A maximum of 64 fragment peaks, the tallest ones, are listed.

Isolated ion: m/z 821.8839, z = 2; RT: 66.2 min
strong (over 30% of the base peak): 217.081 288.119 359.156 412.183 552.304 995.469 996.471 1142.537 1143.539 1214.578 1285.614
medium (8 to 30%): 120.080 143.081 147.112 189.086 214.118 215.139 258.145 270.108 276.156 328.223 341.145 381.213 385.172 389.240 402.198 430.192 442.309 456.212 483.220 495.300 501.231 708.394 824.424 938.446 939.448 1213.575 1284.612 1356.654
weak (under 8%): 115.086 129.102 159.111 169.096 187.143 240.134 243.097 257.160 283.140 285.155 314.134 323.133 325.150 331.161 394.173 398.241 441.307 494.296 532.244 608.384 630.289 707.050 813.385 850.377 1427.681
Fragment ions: y1 at 147.11, y2 at 276.16, y3 at 389.24, y4 at 552.30, y6 at 708.39, y8 at 938.45, y9 at 995.47, y10 at 1142.54, y11 at 1213.58, y12 at 1284.61, b2 at 217.08, b3 at 288.12, b4 at 359.16, b5 at 430.19, b6 at 501.23, y1-H2O at 129.10, y2-H2O at 258.15, b3-H2O at 270.11, b4-H2O at 341.15, b5-H2O at 412.18, b6-H2O at 483.22, b7-H2O at 630.29, a2 at 189.09, a4 at 331.16, a5 at 402.20, int AA-CO at 115.09, int AA at 143.08, int AAA at 214.12, int AAAA at 285.16, Imm-F at 120.08
Interpretation: SEAAAAFGN[+0.9840]DGVYLEK
Estimated confidence: probable, 95%
Close rivals: nothing close
Modified residues: deamidation on N9
Elemental formula: C72H107N17O27
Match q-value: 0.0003
Protein match: Biotin carboxylase (KIW84_070615, A0A9D4VGS8)
Species: Pisum sativum
Measured neutral mass: 1641.753 Da

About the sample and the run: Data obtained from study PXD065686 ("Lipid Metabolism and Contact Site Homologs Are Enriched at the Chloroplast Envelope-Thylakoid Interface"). Species sampled: Lathyrus oleraceus. Pea chloroplasts were lysed, and membranes were separated on discontinuous then continuous sucrose gradients. Fractions were TCA-precipitated, gel-loaded and digested in-gel with trypsin. Peptides were run by nano-LC-MS/MS on a CSH C18 column with an Orbitrap Eclipse and searched with Mascot. Conditions of this sample: material: chloroplast membrane fraction; extract: sucrose gradient membrane fraction, in-gel tryptic digest. The protease used was trypsin. These spectra were measured on Orbitrap Eclipse.